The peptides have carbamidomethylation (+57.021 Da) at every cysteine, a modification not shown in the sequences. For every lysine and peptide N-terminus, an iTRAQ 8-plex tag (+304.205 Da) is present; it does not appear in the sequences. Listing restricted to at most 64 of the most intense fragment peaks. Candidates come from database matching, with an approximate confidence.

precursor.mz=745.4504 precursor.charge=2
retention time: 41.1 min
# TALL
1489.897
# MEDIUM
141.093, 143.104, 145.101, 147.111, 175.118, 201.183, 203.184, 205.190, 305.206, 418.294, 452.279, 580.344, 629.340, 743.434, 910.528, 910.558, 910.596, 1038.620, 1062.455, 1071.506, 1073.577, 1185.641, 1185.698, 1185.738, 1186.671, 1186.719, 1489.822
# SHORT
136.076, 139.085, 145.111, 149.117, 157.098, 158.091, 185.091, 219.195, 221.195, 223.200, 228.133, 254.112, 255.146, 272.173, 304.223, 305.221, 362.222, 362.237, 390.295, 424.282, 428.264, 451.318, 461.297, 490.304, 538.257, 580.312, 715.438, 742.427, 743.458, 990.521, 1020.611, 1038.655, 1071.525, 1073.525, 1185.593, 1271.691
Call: FQPTLLTLPR
ID confidence: 90%
Precursor error: -7.3 ppm; Share of listed intensity explained: 30%; Backbone bonds with an ion: 4 of 9; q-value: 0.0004; Neutral mass: 1488.886 Da; Order not fixed by the main ion series: P3-L8
Ions assigned: y1 = 175.12 | y2 = 272.17 | y8 = 910.56 | y9 = 1038.62 | b1 = 452.28 | b2 = 580.34 | y1-NH3 = 158.09 | y2-NH3 = 255.15 | y9-H2O = 1020.61 | a1 = 424.28 | p = 1489.90

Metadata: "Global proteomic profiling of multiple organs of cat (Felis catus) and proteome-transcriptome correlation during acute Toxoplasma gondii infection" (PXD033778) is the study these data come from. Species: Felis catus. Sample conditions: time: 7 days post-infection. Proteins were cut into peptides with trypsin. Acquisition was done on TripleTOF 5600.